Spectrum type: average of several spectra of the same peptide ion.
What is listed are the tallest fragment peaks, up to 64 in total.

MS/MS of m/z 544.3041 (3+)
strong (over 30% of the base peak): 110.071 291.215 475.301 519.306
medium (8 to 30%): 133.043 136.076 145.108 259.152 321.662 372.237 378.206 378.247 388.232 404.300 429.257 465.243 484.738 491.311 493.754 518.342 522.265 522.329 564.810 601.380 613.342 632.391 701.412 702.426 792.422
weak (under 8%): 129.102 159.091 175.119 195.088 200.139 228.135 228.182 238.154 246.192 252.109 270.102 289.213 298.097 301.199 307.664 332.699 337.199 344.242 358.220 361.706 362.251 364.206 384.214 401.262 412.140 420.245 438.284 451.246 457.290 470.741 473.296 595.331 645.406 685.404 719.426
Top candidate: [iTRAQ4plex]-NIFIC[Carbamidomethyl]HGGIPSK[iTRAQ4plex]
ID confidence: firm
Mods: an iTRAQ 4-plex tag on the N-terminus, carbamidomethylation on C5 and an iTRAQ 4-plex tag on K12
Elemental formula: C68[13C]6H119N19[15N]2O18S
Monoisotopic mass: 1629.8905 Da
Bonds covered: 11 of 11
Stretches of unproven order: none
Marked peaks: {"y(3)": 475.301, "y(1)": 291.215, "imm(H)": 110.071, "b(3)": 519.306, "y(2)": 378.247, "b(8)²⁺": 522.265, "intact tag": 145.108, "b(7)²⁺": 493.754, "b(2)": 372.237, "b(4)": 632.391, "imm(C(cam))": 133.043, "y(6)": 702.426, "b(1)": 259.152, "b(5)": 792.422, "b(6)²⁺": 465.243, "a(3)": 491.311, "internal HG": 195.088, "internal GGI": 228.135, "y(3)²⁺": 238.154, "internal HGG": 252.109, "y(3)-H2O": 457.290, "internal C[Carbamidomethyl]H": 298.097, "y(7)²⁺": 420.245, "y(5)": 645.406, "y(6)-NH3": 685.404, "a(2)": 344.242, "internal C[Carbamidomethyl]H-CO": 270.102, "internal C[Carbamidomethyl]HGG": 412.140}

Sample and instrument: This sample is of Plasmodium falciparum origin. The fragmentation method was HCD.